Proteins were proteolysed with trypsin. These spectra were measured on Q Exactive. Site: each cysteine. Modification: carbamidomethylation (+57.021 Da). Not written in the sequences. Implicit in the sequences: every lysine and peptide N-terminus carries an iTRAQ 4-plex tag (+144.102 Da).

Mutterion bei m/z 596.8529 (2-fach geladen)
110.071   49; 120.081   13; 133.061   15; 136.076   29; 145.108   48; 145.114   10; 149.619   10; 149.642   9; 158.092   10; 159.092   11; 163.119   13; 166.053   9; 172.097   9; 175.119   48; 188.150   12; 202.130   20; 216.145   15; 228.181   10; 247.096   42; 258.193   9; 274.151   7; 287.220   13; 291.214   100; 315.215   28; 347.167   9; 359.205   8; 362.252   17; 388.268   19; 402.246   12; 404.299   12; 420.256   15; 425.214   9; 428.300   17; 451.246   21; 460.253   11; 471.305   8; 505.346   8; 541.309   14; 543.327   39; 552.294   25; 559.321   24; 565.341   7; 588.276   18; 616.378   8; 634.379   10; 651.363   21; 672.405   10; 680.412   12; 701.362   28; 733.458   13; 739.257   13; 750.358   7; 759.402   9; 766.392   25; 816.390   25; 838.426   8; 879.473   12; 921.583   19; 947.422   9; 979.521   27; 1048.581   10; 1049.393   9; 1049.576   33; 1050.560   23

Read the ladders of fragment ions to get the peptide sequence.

For the precursor at m/z 596.8529 in charge state 2+, the neutral mass is 1191.691 Da.

y series, read from the C-terminus, starting from water plus a proton (19.018):
y1 291.214: +272.196 = K(+144.10)
y2 404.299: +113.085 = L/I
y3 505.346: +101.047 = T
y5 733.458: +228.112 = a gap that could be D + L/I, or E + V, or M + P
Gap between the last y ion and the whole peptide (MH+): 459.24 = a gap that could be E + W, after taking off the terminal +144.10

For the b series, read from the N-terminus and start from a proton (1.007):
b2 347.167: +346.160 = a gap that could be A + M, or D + S, after taking off the terminal +144.10
b3 460.253: +113.086 = L/I
b4 559.321: +99.068 = V

Across the two ladders, b 559.321 to the complement of y 505.346: 129.04 = E

These steps get as far as [346.160 Da]LVETLK, leaving the gaps open. Mass does not tell L from I, so L stands for either.

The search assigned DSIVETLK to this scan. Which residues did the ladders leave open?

[+144.1021]-DS accounts for the 346.160 gap (calc. 346.161).
Whole peptide: calculated 1191.695 Da, measured 1191.691.

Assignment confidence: firm, 99%
Assignments: 145.108 (tag ion), 291.214 (y1+), 347.167 (b2+), 404.299 (y2+), 460.253 (b3+), 505.346 (y3+), 541.309 (b4-H2O+), 559.321 (b4+), 616.378 (y4-H2O+), 733.458 (y5+)